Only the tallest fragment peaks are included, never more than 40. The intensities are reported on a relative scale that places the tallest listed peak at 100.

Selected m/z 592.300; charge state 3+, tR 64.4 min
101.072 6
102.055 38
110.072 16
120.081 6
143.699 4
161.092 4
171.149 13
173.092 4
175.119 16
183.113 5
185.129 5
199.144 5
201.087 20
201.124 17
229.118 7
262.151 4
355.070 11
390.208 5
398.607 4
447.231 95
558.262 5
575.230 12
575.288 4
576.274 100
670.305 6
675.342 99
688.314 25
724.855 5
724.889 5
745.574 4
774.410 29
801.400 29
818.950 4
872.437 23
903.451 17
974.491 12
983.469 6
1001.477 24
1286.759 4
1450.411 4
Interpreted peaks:
101.072,immonium Q
102.055,immonium E
161.092,a2
171.149,int VV-CO
173.092,int AE-CO
175.119,y1
185.129,int LA
199.144,int VV
201.087,int AE
201.124,int EV-CO
229.118,int EV
262.151,y2
390.208,y3
447.231,y4
558.262,y5-H2O
575.230,b5
576.274,y5
670.305,b6-H2O
675.342,y6
688.314,b6
774.410,y7
801.400,b7
872.437,b8
903.451,y8
974.491,y9
983.469,b9-H2O
1001.477,b9
Leading candidate: TSQEELLAEVVQ[Deamidated]GQSR
Confidence: high, 99%
PTMs: deamidation on Q12
Formula: C73H123N21O30
Calculated monoisotopic mass: 1773.8745 Da
Matched intensity: 89%
Bonds covered: 11 of 15
Protein match: Zinc finger CCCH domain-containing protein 14 (ZC3H14, Q6PJT7)
Position in protein: 389-404
Taxon: Homo sapiens
Neutral mass: 1773.878 Da
Order not fixed by the main ion series: T1-E5

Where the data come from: The material is from Homo sapiens. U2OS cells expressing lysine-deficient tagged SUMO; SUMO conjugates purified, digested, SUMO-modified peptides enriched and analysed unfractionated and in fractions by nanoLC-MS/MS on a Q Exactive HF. Proteins were cut into peptides with trypsin. Fragmentation used: HCD.